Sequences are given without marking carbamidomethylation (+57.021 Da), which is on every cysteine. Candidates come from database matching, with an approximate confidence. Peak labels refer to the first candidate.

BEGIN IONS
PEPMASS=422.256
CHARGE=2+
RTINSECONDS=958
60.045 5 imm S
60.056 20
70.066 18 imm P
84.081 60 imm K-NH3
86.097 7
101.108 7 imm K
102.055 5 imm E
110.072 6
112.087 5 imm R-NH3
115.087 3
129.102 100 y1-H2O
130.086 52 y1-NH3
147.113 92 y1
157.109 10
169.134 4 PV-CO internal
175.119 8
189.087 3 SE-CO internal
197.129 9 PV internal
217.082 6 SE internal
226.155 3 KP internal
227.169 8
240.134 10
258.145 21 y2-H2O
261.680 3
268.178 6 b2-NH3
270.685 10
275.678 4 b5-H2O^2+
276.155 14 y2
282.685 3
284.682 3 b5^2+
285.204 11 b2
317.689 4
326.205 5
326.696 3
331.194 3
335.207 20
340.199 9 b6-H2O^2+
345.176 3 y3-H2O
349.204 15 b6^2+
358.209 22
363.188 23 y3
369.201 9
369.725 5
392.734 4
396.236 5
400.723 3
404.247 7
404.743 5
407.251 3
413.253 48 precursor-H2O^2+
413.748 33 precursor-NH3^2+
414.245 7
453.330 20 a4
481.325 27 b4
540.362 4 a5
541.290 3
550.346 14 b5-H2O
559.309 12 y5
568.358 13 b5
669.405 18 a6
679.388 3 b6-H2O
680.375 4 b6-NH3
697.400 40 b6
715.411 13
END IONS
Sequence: RKPVSEK
Chance of being right: 0.99
PTMs: none
Elemental formula: C36H66N12O11
Calculated mass: 842.4974 Da
Explained intensity: 77%
Bonds covered: 4 of 6
Organism: Homo sapiens
Neutral mass: 842.497 Da
Order not shown by the fragments: R1-K2, P3-V4

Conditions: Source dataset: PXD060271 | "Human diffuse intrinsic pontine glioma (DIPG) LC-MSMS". The sample was taken from Homo sapiens. The proteins were cleaved with trypsin. Acquisition: HCD on Q Exactive HF.